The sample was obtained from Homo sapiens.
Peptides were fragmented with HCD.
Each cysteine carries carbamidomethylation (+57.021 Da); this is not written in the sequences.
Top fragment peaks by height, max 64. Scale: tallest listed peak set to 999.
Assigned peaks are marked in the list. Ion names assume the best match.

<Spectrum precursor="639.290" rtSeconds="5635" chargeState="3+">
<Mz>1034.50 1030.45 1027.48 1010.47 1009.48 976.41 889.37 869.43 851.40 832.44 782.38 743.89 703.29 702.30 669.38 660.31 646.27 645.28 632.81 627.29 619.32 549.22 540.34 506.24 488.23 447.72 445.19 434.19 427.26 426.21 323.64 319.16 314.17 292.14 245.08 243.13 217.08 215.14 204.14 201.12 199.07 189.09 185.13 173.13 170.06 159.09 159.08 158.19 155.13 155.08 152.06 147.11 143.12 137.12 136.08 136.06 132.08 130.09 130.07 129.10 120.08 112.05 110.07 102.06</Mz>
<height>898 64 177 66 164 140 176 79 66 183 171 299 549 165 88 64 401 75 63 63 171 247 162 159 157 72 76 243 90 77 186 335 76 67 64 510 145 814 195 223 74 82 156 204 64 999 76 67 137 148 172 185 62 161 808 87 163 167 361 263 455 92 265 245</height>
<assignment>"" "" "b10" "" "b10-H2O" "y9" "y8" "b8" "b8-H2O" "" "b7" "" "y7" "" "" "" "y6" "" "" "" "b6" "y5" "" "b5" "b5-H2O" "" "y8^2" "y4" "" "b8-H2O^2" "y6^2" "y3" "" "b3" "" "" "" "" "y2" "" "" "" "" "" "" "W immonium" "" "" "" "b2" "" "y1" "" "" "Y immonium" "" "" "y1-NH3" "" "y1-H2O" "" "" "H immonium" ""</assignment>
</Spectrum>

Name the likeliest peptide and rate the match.
PGHVDIYSASWGPN[+0.9840]DDGK
Est. probability: 0.99

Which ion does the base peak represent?
The ion W immonium gives the peak at m/z 159.09; it corresponds to the immonium ion of tryptophan.

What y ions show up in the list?
y1, y2, y3, y4, y5, y6, y7, y8 and y9.

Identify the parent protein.
Neuroendocrine convertase 1 (PCSK1, P29120), residues 258 to 275.

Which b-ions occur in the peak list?
b2, b3, b5, b6, b7, b8 and b10.